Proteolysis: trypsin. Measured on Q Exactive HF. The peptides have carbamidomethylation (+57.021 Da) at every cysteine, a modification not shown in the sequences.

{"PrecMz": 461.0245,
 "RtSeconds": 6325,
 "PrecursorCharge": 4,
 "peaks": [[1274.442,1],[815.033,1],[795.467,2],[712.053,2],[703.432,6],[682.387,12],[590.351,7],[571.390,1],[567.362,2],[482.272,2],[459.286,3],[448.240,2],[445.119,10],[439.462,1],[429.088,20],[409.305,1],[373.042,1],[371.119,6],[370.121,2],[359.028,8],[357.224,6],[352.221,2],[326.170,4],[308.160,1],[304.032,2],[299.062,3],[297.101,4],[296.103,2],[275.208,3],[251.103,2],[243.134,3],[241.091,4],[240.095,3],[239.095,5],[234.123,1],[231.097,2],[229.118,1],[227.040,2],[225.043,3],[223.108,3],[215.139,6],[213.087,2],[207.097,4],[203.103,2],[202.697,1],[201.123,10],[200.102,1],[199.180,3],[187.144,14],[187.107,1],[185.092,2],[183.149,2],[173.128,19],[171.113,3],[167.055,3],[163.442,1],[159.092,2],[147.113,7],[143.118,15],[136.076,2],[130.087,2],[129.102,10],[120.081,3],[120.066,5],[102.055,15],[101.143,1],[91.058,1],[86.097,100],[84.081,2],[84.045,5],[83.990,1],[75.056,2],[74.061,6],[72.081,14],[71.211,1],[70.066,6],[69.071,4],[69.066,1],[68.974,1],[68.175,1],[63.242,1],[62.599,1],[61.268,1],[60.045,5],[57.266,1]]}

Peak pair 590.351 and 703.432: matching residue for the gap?
The difference is 113.081, which corresponds to leucine or isoleucine (L/I), residue mass 113.084.

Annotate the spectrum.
{"147.113": "y1 +K", "74.061": "y1(2+)", "275.208": "y2 +K", "590.351": "y5 +ESV", "703.432": "y6 +I", "352.221": "y6(2+)", "459.286": "y8(2+) +TI", "201.123": "b2 +SI", "357.224": "b3 +R", "567.362": "b5 +PL", "682.387": "b6 +D", "795.467": "b7 +I", "129.102": "y1-H2O", "130.087": "y1-NH3", "60.045": "a1", "173.128": "a2", "187.107": "int SV", "187.144": "int TI-CO", "203.103": "int ET-CO", "213.087": "int ET-H2O", "215.139": "int TI", "229.118": "int LD", "231.097": "int ET", "243.134": "int IE", "326.170": "int PLD", "482.272": "int RPLD", "70.066": "imm P", "72.081": "imm V", "84.045": "imm E-H2O", "84.081": "imm K-NH3", "86.097": "imm L/I", "102.055": "imm E"}

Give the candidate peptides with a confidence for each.
SIRPLDIETIIESVKK
Confidence: 99%

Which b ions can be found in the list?
b2, b3, b5, b6 and b7.

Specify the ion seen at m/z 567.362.
m/z 567.362 is identified as b5, representing the first 5 residues (SIRPL), charge 1+.

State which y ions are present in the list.
y1, y2, y5, y6 and y8.